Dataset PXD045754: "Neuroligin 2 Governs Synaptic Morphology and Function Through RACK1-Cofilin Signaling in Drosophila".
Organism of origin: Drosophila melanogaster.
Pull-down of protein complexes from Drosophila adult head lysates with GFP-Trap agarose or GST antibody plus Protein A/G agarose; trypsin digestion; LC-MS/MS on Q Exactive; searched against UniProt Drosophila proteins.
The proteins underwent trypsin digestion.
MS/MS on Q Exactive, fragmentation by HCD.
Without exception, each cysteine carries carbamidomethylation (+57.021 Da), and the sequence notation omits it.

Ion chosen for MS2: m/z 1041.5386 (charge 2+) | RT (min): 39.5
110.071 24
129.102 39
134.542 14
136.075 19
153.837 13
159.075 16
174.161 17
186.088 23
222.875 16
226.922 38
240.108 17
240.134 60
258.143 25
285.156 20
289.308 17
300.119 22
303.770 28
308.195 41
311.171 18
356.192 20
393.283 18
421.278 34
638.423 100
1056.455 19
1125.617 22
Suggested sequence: VSAVNAAGTGEPSDSTPPIIAK, weak
Neutral mass: 2081.063 Da
Explained peaks:
638.423  y6+
240.134  b3-H2O+
308.195  internal PPI
129.102  y1-H2O+
421.278  internal PPII
258.143  b3+
300.119  internal PSD
1125.617  y11+
356.192  internal AVNA
285.156  internal AVN